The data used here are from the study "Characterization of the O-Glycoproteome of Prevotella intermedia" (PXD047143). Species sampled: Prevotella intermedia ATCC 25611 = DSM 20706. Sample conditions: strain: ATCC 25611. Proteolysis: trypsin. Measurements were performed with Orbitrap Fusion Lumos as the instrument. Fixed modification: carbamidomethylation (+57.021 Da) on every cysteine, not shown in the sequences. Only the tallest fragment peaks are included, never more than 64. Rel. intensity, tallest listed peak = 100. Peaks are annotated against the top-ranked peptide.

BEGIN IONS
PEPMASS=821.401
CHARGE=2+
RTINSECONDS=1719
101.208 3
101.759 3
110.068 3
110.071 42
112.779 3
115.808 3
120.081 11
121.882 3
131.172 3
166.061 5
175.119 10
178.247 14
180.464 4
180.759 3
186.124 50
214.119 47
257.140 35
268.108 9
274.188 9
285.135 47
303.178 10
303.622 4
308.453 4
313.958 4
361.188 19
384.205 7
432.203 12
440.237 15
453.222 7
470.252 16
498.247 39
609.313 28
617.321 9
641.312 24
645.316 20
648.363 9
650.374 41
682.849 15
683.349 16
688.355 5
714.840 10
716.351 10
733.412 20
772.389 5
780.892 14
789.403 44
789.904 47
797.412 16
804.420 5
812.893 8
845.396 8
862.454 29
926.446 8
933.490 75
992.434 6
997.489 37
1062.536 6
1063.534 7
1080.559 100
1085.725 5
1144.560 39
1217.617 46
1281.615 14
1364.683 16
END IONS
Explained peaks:
175.119 → y1 +R
303.178 → y2 +Q
440.237 → y3 +H
650.374 → y5 +PL
797.412 → y6 +M[Oxidation]
926.446 → y7 +E
997.489 → y8 +A
1144.560 → y9 +F
1281.615 → y10 +H
641.312 → y10^2
714.840 → y11^2 +F
214.119 → b2 +NV
361.188 → b3 +F
498.247 → b4 +H
645.316 → b5 +F
716.351 → b6 +A
845.396 → b7 +E
992.434 → b8 +M[Oxidation]
733.412 → y6-CH4SO
862.454 → y7-CH4SO
933.490 → y8-CH4SO
1080.559 → y9-CH4SO
1217.617 → y10-CH4SO
609.313 → y10-CH4SO^2
1364.683 → y11-CH4SO
682.849 → y11-CH4SO^2
186.124 → a2
470.252 → a4
617.321 → a5
688.355 → a6
789.403 → parent-CH4SO^2
812.893 → parent-NH3^2
257.140 → internal FH-CO
285.135 → internal FH
384.205 → internal VFH
432.203 → internal FHF
110.071 → H immonium
120.081 → F immonium
683.349 → y11-CH4SO^2 13C
789.904 → parent-CH4SO^2 13C
Sequences that fit:
* NVFHFAEM[Oxidation]PLHQR	0.99
Modified residues: oxidation on M8; Monoisotopic mass: 1640.7882 Da; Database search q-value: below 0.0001; Neutral mass: 1640.787 Da; Order not fixed by the main ion series: N1-V2, P9-L10